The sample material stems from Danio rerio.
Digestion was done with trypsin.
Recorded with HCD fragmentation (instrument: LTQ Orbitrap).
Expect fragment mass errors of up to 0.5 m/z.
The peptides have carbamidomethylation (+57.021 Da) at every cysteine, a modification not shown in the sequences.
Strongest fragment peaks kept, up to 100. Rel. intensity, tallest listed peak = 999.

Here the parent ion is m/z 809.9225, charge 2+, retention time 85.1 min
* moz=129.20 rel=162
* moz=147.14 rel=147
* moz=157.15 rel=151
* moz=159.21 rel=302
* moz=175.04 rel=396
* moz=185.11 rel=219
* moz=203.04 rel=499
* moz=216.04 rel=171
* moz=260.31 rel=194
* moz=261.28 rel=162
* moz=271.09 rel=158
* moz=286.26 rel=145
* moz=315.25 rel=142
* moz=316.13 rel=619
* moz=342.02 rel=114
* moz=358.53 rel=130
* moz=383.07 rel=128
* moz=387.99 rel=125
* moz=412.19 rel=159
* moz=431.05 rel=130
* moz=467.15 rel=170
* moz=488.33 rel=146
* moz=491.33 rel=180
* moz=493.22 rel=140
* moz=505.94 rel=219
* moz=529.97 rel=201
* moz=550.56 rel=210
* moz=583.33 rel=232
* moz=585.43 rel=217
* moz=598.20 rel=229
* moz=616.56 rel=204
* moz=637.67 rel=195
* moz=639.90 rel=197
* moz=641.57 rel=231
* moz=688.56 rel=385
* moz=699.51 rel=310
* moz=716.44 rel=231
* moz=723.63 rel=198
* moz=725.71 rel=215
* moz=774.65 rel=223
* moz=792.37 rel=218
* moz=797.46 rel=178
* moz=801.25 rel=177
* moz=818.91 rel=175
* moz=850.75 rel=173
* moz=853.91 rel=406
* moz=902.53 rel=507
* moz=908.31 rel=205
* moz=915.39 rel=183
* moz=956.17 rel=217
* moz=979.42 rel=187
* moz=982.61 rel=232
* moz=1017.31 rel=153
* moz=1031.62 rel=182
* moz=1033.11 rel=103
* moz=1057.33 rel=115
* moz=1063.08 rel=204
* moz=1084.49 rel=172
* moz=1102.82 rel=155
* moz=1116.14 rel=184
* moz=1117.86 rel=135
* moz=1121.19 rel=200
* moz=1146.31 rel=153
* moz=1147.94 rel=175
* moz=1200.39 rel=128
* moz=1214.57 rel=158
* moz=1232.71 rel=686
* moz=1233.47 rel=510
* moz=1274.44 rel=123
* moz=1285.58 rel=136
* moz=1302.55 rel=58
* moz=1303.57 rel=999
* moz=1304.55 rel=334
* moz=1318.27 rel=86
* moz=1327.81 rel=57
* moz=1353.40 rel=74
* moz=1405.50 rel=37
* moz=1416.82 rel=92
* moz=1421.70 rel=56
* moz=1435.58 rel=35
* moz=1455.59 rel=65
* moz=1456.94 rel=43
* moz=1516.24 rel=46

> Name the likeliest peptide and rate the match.
- AMIASNEDVSELVIK (99%)

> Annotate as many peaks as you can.
ion	m/z
y1-H2O	129.20
y1	147.14
a2	175.04
b2-H2O	185.11
b2	203.04
y2	260.31
b3	316.13
y5-H2O	583.33
y6	688.56
y14^2+	774.65
y8	902.53
y9	1031.62
y11-H2O	1214.57
y11	1232.71
y12-H2O	1285.58
y12	1303.57
y12 iso1	1304.55
y13	1416.82
b14-NH3	1455.59

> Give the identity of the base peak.
The ion observed at m/z 1303.57 is y12. It represents the last 12 residues (ASNEDVSELVIK), charge 1+.

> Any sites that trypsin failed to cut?
None.

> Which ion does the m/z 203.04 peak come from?
The m/z 203.04 peak is b2, meaning the first 2 residues (AM), charge 1+.

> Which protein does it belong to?
Titin isoform X1 (ttn.1, A0AC58GHJ4), residues 24522 to 24536.